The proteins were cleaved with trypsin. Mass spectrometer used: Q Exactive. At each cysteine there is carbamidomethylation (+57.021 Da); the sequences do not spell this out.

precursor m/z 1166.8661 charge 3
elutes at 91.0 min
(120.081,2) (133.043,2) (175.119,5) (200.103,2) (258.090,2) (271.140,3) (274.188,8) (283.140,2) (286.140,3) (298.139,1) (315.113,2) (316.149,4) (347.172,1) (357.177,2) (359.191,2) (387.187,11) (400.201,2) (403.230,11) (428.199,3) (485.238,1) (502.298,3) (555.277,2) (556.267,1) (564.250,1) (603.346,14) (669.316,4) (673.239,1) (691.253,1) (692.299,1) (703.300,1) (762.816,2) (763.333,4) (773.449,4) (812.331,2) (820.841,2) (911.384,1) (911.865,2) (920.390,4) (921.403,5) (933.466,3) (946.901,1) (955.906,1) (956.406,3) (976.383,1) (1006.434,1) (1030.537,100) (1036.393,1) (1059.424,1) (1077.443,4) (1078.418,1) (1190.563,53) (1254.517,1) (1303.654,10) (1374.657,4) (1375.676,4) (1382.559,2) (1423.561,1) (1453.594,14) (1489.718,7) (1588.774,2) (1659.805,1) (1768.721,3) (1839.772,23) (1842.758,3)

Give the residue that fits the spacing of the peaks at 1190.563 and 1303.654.
That is a gap of 113.091, so it matches leucine or isoleucine (L/I) (residue mass 113.084).

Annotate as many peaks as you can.
F immonium (120.08), C(cam) immonium (133.04), y1+ (175.12), internal AQ (200.10), internal CP (258.09), internal AQA (271.14), y2+ (274.19), internal PAN (283.14), internal AVD (286.14), b3-H2O+ (298.14), internal PCG (315.11), b3+ (316.15), internal FAQ (347.17), internal AAVD (357.18), a4+ (359.19), b4+ (387.19), y3+ (403.23), internal PCGI (428.20), y4+ (502.30), b6+ (555.28), internal PTM[Oxidation]FA (564.25), y5+ (603.35), b7+ (669.32), internal PANCM[Oxidation]T (691.25), y7+ (773.45), b8-NH3+ (812.33), b9+ (976.38), y9+ (1030.54), b10-H2O+ (1059.42), b10+ (1077.44), y10+ (1190.56), y11+ (1303.65), y13+ (1489.72), y14+ (1588.77), y15+ (1659.81), b16+ (1768.72), b17+ (1839.77)

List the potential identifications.
LSDAPANCM[Oxidation]TPTM[Oxidation]FAQAAVDALCPCGITVEVR
ID confidence: almost certain, 99%

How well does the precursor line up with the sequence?
The m/z should be 1166.8659 in theory, so the error is +0.2 ppm.

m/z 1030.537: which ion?
Identity of m/z 1030.537: y9+ - the last 9 residues (PCGITVEVR), charge 1+.

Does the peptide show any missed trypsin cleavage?
The peptide contains none.